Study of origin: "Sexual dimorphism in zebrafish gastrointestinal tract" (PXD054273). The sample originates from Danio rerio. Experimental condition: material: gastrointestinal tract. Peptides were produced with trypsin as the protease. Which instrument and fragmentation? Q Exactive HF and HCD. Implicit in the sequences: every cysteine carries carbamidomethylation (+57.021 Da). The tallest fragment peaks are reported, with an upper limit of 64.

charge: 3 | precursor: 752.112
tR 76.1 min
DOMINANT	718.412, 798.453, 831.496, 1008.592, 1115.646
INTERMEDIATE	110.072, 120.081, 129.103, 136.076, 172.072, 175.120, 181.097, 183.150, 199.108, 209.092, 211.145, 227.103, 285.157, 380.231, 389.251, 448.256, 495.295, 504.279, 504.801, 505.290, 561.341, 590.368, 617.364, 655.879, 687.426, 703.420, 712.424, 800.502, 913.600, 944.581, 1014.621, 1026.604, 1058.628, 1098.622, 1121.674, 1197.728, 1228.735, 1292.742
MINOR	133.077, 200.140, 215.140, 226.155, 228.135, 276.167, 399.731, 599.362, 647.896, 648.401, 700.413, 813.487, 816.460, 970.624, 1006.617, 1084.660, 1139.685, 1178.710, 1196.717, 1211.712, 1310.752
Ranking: {"EPPGPKPLPLLGNLLTLDLTR": 0.99}
Modifications: none
Elemental formula: C104H176N26O29
Calculated mass: 2253.3097 Da
Cleavages seen: 13 of 20
Marked peaks: 175.120 (y1+); 276.167 (y2+); 389.251 (y3+); 504.279 (y4+); 617.364 (y5+); 718.412 (y6+); 831.496 (y7+); 944.581 (y8+); 1058.628 (y9+); 1115.646 (y10+); 1228.735 (y11+); 1014.621 (y19++); 227.103 (b2+); 816.460 (b8+); 1026.604 (b10+); 1139.685 (b11+); 1196.717 (b12+); 1310.752 (b13+); 655.879 (b13++); 712.424 (b14++); 813.487 (y7-H2O+); 1098.622 (y10-NH3+); 1211.712 (y11-NH3+); 209.092 (b2-H2O+); 798.453 (b8-H2O+); 399.731 (b8-H2O++); 448.256 (b9-H2O++); 1008.592 (b10-H2O+); 504.801 (b10-H2O++); 505.290 (b10-NH3++); 1121.674 (b11-H2O+); 561.341 (b11-H2O++); 1292.742 (b13-H2O+); 703.420 (b14-H2O++); 199.108 (a2+); 172.072 (internal GN); 183.150 (internal PL-CO); 200.140 (internal NL-CO); 211.145 (internal PL); 215.140 (internal LT); 226.155 (internal PK); 228.135 (internal NL); 285.157 (internal LGN); 380.231 (internal PGPK); 495.295 (internal PLLGN); 590.368 (internal PGPKPL); 1197.728 (b12+ iso1)